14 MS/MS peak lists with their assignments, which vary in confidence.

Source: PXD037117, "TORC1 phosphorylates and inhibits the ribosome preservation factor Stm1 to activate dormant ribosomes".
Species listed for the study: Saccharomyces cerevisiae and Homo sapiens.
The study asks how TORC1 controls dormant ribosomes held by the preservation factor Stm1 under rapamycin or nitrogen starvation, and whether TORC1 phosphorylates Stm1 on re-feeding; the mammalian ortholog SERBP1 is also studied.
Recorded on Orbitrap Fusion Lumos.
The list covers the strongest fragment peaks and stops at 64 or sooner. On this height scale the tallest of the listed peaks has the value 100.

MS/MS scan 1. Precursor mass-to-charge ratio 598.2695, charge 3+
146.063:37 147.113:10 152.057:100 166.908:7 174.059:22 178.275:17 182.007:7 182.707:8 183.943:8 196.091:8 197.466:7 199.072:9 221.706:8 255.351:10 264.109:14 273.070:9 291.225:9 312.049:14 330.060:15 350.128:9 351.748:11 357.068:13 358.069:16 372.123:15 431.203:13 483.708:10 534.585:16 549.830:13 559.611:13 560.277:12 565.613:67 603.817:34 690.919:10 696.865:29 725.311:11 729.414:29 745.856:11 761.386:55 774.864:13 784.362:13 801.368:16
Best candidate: unidentified
Neutral mass: 1791.787 Da

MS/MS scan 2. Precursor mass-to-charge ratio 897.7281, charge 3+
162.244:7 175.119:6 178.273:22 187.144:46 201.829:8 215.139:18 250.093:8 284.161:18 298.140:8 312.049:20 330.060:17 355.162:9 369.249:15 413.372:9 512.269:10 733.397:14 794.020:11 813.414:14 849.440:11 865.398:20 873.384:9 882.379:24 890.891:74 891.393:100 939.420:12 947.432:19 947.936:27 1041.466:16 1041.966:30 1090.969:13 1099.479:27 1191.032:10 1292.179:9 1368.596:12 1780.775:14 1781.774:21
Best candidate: no confident match
Neutral mass: 2690.162 Da

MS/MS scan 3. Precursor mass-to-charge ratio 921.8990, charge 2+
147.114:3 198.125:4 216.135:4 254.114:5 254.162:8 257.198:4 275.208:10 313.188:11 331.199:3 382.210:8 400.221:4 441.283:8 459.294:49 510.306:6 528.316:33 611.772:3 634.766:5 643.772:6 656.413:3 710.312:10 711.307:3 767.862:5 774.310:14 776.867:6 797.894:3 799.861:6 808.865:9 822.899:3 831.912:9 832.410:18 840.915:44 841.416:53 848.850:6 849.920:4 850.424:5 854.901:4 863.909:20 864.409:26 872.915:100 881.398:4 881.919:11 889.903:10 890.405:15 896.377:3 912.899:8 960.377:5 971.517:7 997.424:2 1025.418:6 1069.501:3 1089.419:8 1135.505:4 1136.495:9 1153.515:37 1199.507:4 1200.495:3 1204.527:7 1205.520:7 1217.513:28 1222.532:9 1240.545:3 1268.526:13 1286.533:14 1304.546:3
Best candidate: RPM[Oxidation]EEDGEEKS[Phospho]PSKK
Certainty: 95%
Next best: none
Molecular formula: C71H120N21O32PS; Error: -1.7 ppm; Neutral mass: 1841.783 Da
Ions assigned:
147.114 3 y1
198.125 4 int(SK-H2O)
216.135 4 int(SK)
254.114 5 unassigned
254.162 8 b2
257.198 4 y2-H2O
275.208 10 y2
313.188 11 int(PSK)
331.199 3 unassigned
382.210 8 unassigned
400.221 4 unassigned
441.283 8 y4-H2O
459.294 49 y4
510.306 6 unassigned
528.316 33 y5-H3PO4
611.772 3 unassigned
634.766 5 unassigned
643.772 6 b11-H3PO4++
656.413 3 y6-H3PO4
710.312 10 b6-CH4SO
711.307 3 b6-CH4SO M+1
767.862 5 unassigned
774.310 14 b6
776.867 6 unassigned
797.894 3 unassigned
799.861 6 b14-H3PO4++
808.865 9 unassigned
822.899 3 unassigned
831.912 9 unassigned
832.410 18 unassigned
840.915 44 unassigned
841.416 53 unassigned
848.850 6 b14++
849.920 4 unassigned
850.424 5 unassigned
854.901 4 unassigned
863.909 20 unassigned
864.409 26 unassigned
872.915 100 precursor-H3PO4++
881.398 4 unassigned
881.919 11 unassigned
889.903 10 precursor-CH4SO++
890.405 15 precursor-CH4SO++ M+1
896.377 3 b8-CH4SO
912.899 8 precursor-H2O++
960.377 5 b8
971.517 7 y9-H3PO4
997.424 2 unassigned
1025.418 6 b9-CH4SO
1069.501 3 y9
1089.419 8 b9
1135.505 4 unassigned
1136.495 9 unassigned
1153.515 37 b10-CH4SO
1199.507 4 b10-H2O
1200.495 3 b10-NH3
1204.527 7 unassigned
1205.520 7 unassigned
1217.513 28 b10
1222.532 9 unassigned
1240.545 3 unassigned
1268.526 13 unassigned
1286.533 14 b11-H3PO4
1304.546 3 unassigned

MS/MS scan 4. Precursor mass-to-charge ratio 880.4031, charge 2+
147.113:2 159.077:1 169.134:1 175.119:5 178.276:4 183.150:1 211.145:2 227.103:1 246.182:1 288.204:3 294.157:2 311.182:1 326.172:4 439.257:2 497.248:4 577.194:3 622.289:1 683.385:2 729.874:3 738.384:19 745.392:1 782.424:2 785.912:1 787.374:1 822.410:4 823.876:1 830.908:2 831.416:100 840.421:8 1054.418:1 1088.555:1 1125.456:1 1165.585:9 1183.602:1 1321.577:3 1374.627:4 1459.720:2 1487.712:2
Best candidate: no reliable match
Neutral mass: 1758.792 Da

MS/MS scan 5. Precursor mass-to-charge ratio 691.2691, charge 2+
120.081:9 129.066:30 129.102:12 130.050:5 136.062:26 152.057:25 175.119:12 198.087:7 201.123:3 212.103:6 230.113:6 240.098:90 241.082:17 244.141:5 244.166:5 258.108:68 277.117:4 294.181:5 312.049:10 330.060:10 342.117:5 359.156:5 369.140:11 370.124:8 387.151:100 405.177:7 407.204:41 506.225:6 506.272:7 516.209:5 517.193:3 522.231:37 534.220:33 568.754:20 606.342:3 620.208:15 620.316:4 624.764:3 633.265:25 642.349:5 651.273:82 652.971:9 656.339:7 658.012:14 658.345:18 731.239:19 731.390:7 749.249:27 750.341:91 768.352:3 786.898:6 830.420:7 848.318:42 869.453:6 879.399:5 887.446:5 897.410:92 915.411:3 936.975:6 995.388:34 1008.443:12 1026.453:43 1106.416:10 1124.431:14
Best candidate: [Acetyl]-SQEFVEDYS[Phospho]R
Certainty: 99%
Next best: none
Molecular formula: C56H81N14O25P; Error: +0.1 ppm; Neutral mass: 1380.524 Da
Ions assigned:
120.081 9 immonium F
129.066 30 unassigned
129.102 12 unassigned
130.050 5 b1
136.062 26 unassigned
152.057 25 unassigned
175.119 12 y1
198.087 7 unassigned
201.123 3 unassigned
212.103 6 unassigned
230.113 6 a2
240.098 90 b2-H2O
241.082 17 b2-NH3
244.141 5 y2-H3PO4
244.166 5 unassigned
258.108 68 b2
277.117 4 int(EF)
294.181 5 unassigned
312.049 10 unassigned
330.060 10 unassigned
342.117 5 y2
359.156 5 a3
369.140 11 b3-H2O
370.124 8 b3-NH3
387.151 100 b3
405.177 7 int(QEF)
407.204 41 y3-H3PO4
506.225 6 a4
506.272 7 unassigned
516.209 5 b4-H2O
517.193 3 b4-NH3
522.231 37 y4-H3PO4
534.220 33 b4
568.754 20 unassigned
606.342 3 unassigned
620.208 15 y4
620.316 4 unassigned
624.764 3 unassigned
633.265 25 unassigned
642.349 5 unassigned
651.273 82 y5-H3PO4
652.971 9 unassigned
656.339 7 unassigned
658.012 14 unassigned
658.345 18 unassigned
731.239 19 y5-H2O
731.390 7 unassigned
749.249 27 y5
750.341 91 y6-H3PO4
768.352 3 unassigned
786.898 6 unassigned
830.420 7 unassigned
848.318 42 y6
869.453 6 unassigned
879.399 5 unassigned
887.446 5 unassigned
897.410 92 y7-H3PO4
915.411 3 unassigned
936.975 6 unassigned
995.388 34 y7
1008.443 12 unassigned
1026.453 43 y8-H3PO4
1106.416 10 y8-H2O
1124.431 14 y8

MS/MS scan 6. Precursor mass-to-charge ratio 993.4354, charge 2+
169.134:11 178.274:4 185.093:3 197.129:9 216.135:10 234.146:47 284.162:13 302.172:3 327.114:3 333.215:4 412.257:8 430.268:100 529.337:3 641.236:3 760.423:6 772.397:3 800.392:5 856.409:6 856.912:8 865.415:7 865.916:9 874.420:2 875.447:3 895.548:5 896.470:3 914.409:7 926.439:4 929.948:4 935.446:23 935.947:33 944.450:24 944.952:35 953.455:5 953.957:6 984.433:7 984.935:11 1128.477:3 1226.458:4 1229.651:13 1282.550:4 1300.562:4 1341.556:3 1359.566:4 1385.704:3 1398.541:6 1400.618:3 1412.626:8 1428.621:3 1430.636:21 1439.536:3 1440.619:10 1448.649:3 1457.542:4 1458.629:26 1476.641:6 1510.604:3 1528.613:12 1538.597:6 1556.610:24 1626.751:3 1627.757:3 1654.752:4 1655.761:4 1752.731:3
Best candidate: ASPSC[Carbamidomethyl]SS[Phospho]PTRDSSGVPVSK
Certainty: 60%
Next best: ASPSC[Carbamidomethyl]S[Phospho]SPTRDSSGVPVSK (confidence 25%); ASPS[Phospho]C[Carbamidomethyl]SSPTRDSSGVPVSK (confidence 5%)
Localization is not certain.
Neutral mass: 1984.856 Da
Ions assigned, taking the likeliest candidate:
169.134 11 int(VP-CO)
178.274 4 unassigned
185.093 3 int(SP)
197.129 9 int(VP)
216.135 10 y2-H2O
234.146 47 y2
284.162 13 int(PVS)
302.172 3 unassigned
327.114 3 unassigned
333.215 4 y3
412.257 8 y4-H2O
430.268 100 y4
529.337 3 y5
641.236 3 unassigned
760.423 6 y8
772.397 3 unassigned
800.392 5 unassigned
856.409 6 unassigned
856.912 8 unassigned
865.415 7 y17-H3PO4++
865.916 9 y17-H3PO4++ M+1
874.420 2 unassigned
875.447 3 y9
895.548 5 unassigned
896.470 3 unassigned
914.409 7 y17++
926.439 4 unassigned
929.948 4 unassigned
935.446 23 unassigned
935.947 33 unassigned
944.450 24 precursor-H3PO4++
944.952 35 precursor-H3PO4++ M+1
953.455 5 unassigned
953.957 6 unassigned
984.433 7 precursor-H2O++
984.935 11 precursor-H2O++ M+1
1128.477 3 b11-H3PO4
1226.458 4 b11
1229.651 13 y12
1282.550 4 unassigned
1300.562 4 unassigned
1341.556 3 unassigned
1359.566 4 b14-H3PO4
1385.704 3 y14-H3PO4
1398.541 6 unassigned
1400.618 3 unassigned
1412.626 8 unassigned
1428.621 3 unassigned
1430.636 21 unassigned
1439.536 3 b14-H2O
1440.619 10 unassigned
1448.649 3 unassigned
1457.542 4 b14
1458.629 26 b15-H3PO4
1476.641 6 unassigned
1510.604 3 unassigned
1528.613 12 a15
1538.597 6 b15-H2O
1556.610 24 b15
1626.751 3 unassigned
1627.757 3 unassigned
1654.752 4 b17-H3PO4
1655.761 4 b17-H3PO4 M+1
1752.731 3 b17

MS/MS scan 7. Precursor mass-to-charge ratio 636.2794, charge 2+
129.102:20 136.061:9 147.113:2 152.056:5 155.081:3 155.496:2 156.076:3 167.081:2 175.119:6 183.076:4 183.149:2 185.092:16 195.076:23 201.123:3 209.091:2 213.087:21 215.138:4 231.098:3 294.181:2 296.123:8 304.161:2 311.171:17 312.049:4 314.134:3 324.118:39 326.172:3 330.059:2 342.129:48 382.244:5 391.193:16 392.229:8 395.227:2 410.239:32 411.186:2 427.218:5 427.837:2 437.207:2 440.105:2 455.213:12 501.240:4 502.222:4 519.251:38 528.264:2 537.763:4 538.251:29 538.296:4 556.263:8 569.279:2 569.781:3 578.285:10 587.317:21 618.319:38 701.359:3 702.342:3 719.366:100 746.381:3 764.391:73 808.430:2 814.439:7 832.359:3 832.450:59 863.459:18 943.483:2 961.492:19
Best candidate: [Acetyl]-S[Phospho]TELTVQSER
Certainty: 55%
Next best: [Acetyl]-ST[Phospho]ELTVQSER (confidence 45%)
Localization is not certain.
Neutral mass: 1270.544 Da
Ions assigned, taking the likeliest candidate:
129.102 20 unassigned
136.061 9 unassigned
147.113 2 unassigned
152.056 5 unassigned
155.081 3 unassigned
155.496 2 unassigned
156.076 3 unassigned
167.081 2 unassigned
175.119 6 y1
183.076 4 unassigned
183.149 2 unassigned
185.092 16 unassigned
195.076 23 unassigned
201.123 3 int(TV)
209.091 2 unassigned
213.087 21 b2-H3PO4
215.138 4 int(LT)
231.098 3 int(TE)
294.181 2 unassigned
296.123 8 unassigned
304.161 2 y2
311.171 17 unassigned
312.049 4 unassigned
314.134 3 unassigned
324.118 39 unassigned
326.172 3 unassigned
330.059 2 unassigned
342.129 48 b3-H3PO4
382.244 5 unassigned
391.193 16 y3
392.229 8 unassigned
395.227 2 unassigned
410.239 32 unassigned
411.186 2 unassigned
427.218 5 unassigned
427.837 2 unassigned
437.207 2 unassigned
440.105 2 b3
455.213 12 b4-H3PO4
501.240 4 y4-H2O
502.222 4 y4-NH3
519.251 38 y4
528.264 2 unassigned
537.763 4 unassigned
538.251 29 unassigned
538.296 4 unassigned
556.263 8 b5-H3PO4
569.279 2 unassigned
569.781 3 unassigned
578.285 10 unassigned
587.317 21 unassigned
618.319 38 y5
701.359 3 y6-H2O
702.342 3 y6-NH3
719.366 100 y6
746.381 3 unassigned
764.391 73 unassigned
808.430 2 unassigned
814.439 7 y7-H2O
832.359 3 unassigned
832.450 59 y7
863.459 18 unassigned
943.483 2 y8-H2O
961.492 19 y8

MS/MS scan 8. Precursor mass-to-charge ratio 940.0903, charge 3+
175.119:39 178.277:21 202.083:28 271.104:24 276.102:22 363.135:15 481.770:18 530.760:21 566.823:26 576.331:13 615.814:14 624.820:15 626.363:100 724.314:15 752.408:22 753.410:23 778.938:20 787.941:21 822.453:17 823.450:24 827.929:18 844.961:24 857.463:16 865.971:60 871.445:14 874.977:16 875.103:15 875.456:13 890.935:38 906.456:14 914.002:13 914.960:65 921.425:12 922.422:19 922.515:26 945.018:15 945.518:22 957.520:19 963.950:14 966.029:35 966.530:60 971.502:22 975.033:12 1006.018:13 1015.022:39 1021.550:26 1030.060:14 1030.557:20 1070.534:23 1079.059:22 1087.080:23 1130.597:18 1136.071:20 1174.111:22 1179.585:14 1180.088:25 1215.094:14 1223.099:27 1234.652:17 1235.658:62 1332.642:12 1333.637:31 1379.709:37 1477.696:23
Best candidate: AGM[Oxidation]SSNQSISSPVLDAVPRT[Phospho]PS[Phospho]RER
Certainty: 95%
Next best: none
Molecular formula: C108H186N36O46P2S; Error: -1.0 ppm; Neutral mass: 2817.249 Da
Ions assigned:
175.119 39 y1
178.277 21 unassigned
202.083 28 unassigned
271.104 24 unassigned
276.102 22 b3
363.135 15 b4
481.770 18 unassigned
530.760 21 y8-H3PO4++
566.823 26 unassigned
576.331 13 unassigned
615.814 14 y10-H3PO4++
624.820 15 unassigned
626.363 100 unassigned
724.314 15 y5
752.408 22 unassigned
753.410 23 unassigned
778.938 20 unassigned
787.941 21 unassigned
822.453 17 unassigned
823.450 24 unassigned
827.929 18 y14-H3PO4++
844.961 24 unassigned
857.463 16 unassigned
865.971 60 unassigned
871.445 14 y15-H3PO4++
874.977 16 unassigned
875.103 15 unassigned
875.456 13 unassigned
890.935 38 unassigned
906.456 14 unassigned
914.002 13 unassigned
914.960 65 y16-H3PO4++
921.425 12 unassigned
922.422 19 unassigned
922.515 26 unassigned
945.018 15 unassigned
945.518 22 unassigned
957.520 19 unassigned
963.950 14 y16++
966.029 35 unassigned
966.530 60 unassigned
971.502 22 y17-H3PO4++
975.033 12 unassigned
1006.018 13 unassigned
1015.022 39 y18-H3PO4++
1021.550 26 unassigned
1030.060 14 unassigned
1030.557 20 unassigned
1070.534 23 unassigned
1079.059 22 unassigned
1087.080 23 unassigned
1130.597 18 unassigned
1136.071 20 y20-H3PO4++
1174.111 22 unassigned
1179.585 14 y21-H3PO4++
1180.088 25 y21-H3PO4++ M+1
1215.094 14 unassigned
1223.099 27 y22-H3PO4++
1234.652 17 unassigned
1235.658 62 unassigned
1332.642 12 unassigned
1333.637 31 unassigned
1379.709 37 unassigned
1477.696 23 unassigned

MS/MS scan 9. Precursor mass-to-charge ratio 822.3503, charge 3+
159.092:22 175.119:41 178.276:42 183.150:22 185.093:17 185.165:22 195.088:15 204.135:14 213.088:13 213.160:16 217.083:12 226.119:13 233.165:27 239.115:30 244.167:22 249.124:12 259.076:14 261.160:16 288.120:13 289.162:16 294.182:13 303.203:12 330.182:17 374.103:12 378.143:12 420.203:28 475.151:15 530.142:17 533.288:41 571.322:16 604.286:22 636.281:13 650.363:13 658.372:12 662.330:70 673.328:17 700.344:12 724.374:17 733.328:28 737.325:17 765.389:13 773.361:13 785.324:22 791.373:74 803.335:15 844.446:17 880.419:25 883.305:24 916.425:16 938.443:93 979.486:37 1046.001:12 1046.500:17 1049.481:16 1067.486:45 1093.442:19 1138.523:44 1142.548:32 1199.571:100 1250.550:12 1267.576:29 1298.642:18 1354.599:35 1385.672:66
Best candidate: EM[Oxidation]DTART[Phospho]PLSEAEFEEIMNR
Certainty: 70%
Next best: EM[Oxidation]DT[Phospho]ARTPLSEAEFEEIMNR (confidence 30%)
Localization is not certain.
Neutral mass: 2464.029 Da
Ions assigned, taking the likeliest candidate:
159.092 22 unassigned
175.119 41 y1
178.276 42 unassigned
183.150 22 unassigned
185.093 17 unassigned
185.165 22 unassigned
195.088 15 unassigned
204.135 14 unassigned
213.088 13 b2-CH4SO
213.160 16 unassigned
217.083 12 int(DT)
226.119 13 unassigned
233.165 27 unassigned
239.115 30 unassigned
244.167 22 unassigned
249.124 12 unassigned
259.076 14 b2-H2O
261.160 16 unassigned
288.120 13 int(DTA)
289.162 16 y2
294.182 13 unassigned
303.203 12 unassigned
330.182 17 unassigned
374.103 12 b3-H2O
378.143 12 unassigned
420.203 28 y3
475.151 15 b4-H2O
530.142 17 unassigned
533.288 41 y4
571.322 16 unassigned
604.286 22 unassigned
636.281 13 unassigned
650.363 13 unassigned
658.372 12 unassigned
662.330 70 y5
673.328 17 unassigned
700.344 12 unassigned
724.374 17 unassigned
733.328 28 unassigned
737.325 17 unassigned
765.389 13 unassigned
773.361 13 y6-H2O
785.324 22 unassigned
791.373 74 y6
803.335 15 b7-H3PO4
844.446 17 unassigned
880.419 25 unassigned
883.305 24 b7-H2O
916.425 16 unassigned
938.443 93 y7
979.486 37 unassigned
1046.001 12 y18-H3PO4++
1046.500 17 y18-H3PO4++ M+1
1049.481 16 y8-H2O
1067.486 45 y8
1093.442 19 b9-H2O
1138.523 44 y9
1142.548 32 unassigned
1199.571 100 unassigned
1250.550 12 y10-NH3
1267.576 29 y10
1298.642 18 unassigned
1354.599 35 y11
1385.672 66 unassigned

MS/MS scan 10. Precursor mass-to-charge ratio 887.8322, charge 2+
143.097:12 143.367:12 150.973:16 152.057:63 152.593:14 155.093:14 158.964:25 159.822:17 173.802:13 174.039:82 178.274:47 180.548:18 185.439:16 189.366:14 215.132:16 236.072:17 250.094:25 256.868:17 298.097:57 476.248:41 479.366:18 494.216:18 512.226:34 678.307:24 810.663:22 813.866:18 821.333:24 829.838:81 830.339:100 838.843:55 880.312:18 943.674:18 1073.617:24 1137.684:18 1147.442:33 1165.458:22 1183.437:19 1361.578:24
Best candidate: not identified
Neutral mass: 1773.650 Da

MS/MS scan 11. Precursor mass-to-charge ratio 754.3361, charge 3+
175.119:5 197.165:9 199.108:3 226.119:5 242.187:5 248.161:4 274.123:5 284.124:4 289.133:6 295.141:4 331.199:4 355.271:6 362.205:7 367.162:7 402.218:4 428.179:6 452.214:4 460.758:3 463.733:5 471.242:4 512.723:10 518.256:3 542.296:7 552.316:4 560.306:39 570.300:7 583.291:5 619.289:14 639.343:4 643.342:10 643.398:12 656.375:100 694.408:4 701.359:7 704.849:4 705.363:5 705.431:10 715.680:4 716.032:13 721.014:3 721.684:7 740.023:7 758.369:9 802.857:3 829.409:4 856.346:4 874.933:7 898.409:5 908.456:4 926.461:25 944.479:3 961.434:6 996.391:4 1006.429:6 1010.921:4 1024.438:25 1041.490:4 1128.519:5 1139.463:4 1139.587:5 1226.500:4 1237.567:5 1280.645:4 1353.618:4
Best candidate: KILC[Carbamidomethyl]KS[Phospho]PQSDPADT[Phospho]PTNTK
Certainty: 98%
Next best: none
Molecular formula: C88H151N25O38P2S; Error: +0.7 ppm; Neutral mass: 2259.986 Da
Ions assigned:
175.119 5 unassigned
197.165 9 unassigned
199.108 3 int(PT)
226.119 5 int(PQ)
242.187 5 b2
248.161 4 y2
274.123 5 int(LC[Carbamidomethyl])
284.124 4 int(DPA)
289.133 6 int(C[Carbamidomethyl]K)
295.141 4 unassigned
331.199 4 unassigned
355.271 6 b3
362.205 7 y3
367.162 7 unassigned
402.218 4 int(LC[Carbamidomethyl]K)
428.179 6 int(PQSD)
452.214 4 unassigned
460.758 3 unassigned
463.733 5 y9-H3PO4++
471.242 4 unassigned
512.723 10 y9++
518.256 3 b8++
542.296 7 y5-H2O
552.316 4 unassigned
560.306 39 y5
570.300 7 b10-H3PO4++
583.291 5 unassigned
619.289 14 b10++
639.343 4 unassigned
643.342 10 y6-H3PO4
643.398 12 b5
656.375 100 unassigned
694.408 4 unassigned
701.359 7 unassigned
704.849 4 unassigned
705.363 5 unassigned
705.431 10 unassigned
715.680 4 unassigned
716.032 13 unassigned
721.014 3 unassigned
721.684 7 precursor-H3PO4+++
740.023 7 unassigned
758.369 9 y7-H3PO4
802.857 3 unassigned
829.409 4 y8-H3PO4
856.346 4 y7
874.933 7 unassigned
898.409 5 unassigned
908.456 4 unassigned
926.461 25 y9-H3PO4
944.479 3 unassigned
961.434 6 unassigned
996.391 4 unassigned
1006.429 6 y9-H2O
1010.921 4 unassigned
1024.438 25 y9
1041.490 4 y10-H3PO4
1128.519 5 y11-H3PO4
1139.463 4 y10
1139.587 5 b10-H3PO4
1226.500 4 y11
1237.567 5 b10
1280.645 4 unassigned
1353.618 4 unassigned

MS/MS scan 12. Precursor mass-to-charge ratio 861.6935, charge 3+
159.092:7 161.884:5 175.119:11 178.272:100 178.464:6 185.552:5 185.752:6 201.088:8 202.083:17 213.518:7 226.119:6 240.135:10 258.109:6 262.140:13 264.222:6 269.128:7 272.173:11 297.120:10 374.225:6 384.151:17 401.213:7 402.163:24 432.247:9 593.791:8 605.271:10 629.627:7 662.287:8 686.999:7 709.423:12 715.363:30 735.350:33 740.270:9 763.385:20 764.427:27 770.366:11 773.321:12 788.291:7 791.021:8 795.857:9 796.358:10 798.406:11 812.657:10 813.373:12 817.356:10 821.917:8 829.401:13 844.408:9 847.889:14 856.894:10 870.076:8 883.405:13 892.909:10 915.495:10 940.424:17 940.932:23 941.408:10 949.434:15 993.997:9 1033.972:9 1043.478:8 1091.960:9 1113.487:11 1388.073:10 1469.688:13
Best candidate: not identified
Neutral mass: 2582.059 Da

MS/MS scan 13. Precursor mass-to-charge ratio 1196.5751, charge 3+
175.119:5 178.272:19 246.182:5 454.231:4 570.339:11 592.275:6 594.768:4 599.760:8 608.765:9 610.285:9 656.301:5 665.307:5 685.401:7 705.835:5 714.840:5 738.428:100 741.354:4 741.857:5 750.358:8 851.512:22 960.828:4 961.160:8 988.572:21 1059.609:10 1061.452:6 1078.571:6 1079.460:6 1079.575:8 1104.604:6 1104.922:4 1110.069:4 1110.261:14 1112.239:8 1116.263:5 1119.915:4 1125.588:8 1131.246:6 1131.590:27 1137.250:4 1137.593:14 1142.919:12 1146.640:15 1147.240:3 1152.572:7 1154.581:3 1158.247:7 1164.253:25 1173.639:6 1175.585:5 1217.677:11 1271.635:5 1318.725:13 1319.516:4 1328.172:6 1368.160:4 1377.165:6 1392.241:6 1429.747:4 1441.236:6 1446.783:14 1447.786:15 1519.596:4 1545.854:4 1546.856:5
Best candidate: no confident match
Neutral mass: 3586.703 Da

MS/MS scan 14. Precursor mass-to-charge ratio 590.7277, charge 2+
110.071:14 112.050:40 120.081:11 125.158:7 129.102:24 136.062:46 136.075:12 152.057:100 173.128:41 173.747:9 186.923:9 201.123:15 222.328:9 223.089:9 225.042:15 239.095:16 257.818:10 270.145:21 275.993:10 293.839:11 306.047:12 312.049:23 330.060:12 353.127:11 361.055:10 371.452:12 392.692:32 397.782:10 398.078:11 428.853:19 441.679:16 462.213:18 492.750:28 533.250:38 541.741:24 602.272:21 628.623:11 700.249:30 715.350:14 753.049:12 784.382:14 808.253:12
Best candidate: SLS[Phospho]LS[Phospho]PC[Carbamidomethyl]TR
Certainty: 95%
Next best: none
Molecular formula: C41H75N13O21P2S; Error: +1.0 ppm; Neutral mass: 1179.441 Da
Ions assigned:
110.071 14 unassigned
112.050 40 unassigned
120.081 11 unassigned
125.158 7 unassigned
129.102 24 unassigned
136.062 46 unassigned
136.075 12 unassigned
152.057 100 unassigned
173.128 41 a2
173.747 9 unassigned
186.923 9 unassigned
201.123 15 b2
222.328 9 unassigned
223.089 9 unassigned
225.042 15 unassigned
239.095 16 unassigned
257.818 10 unassigned
270.145 21 b3-H3PO4
275.993 10 unassigned
293.839 11 unassigned
306.047 12 unassigned
312.049 23 unassigned
330.060 12 unassigned
353.127 11 unassigned
361.055 10 unassigned
371.452 12 unassigned
392.692 32 unassigned
397.782 10 unassigned
398.078 11 unassigned
428.853 19 unassigned
441.679 16 y7-H3PO4++
462.213 18 unassigned
492.750 28 unassigned
533.250 38 y4
541.741 24 precursor-H3PO4++
602.272 21 y5-H3PO4
628.623 11 unassigned
700.249 30 y5
715.350 14 y6-H3PO4
753.049 12 unassigned
784.382 14 unassigned
808.253 12 unassigned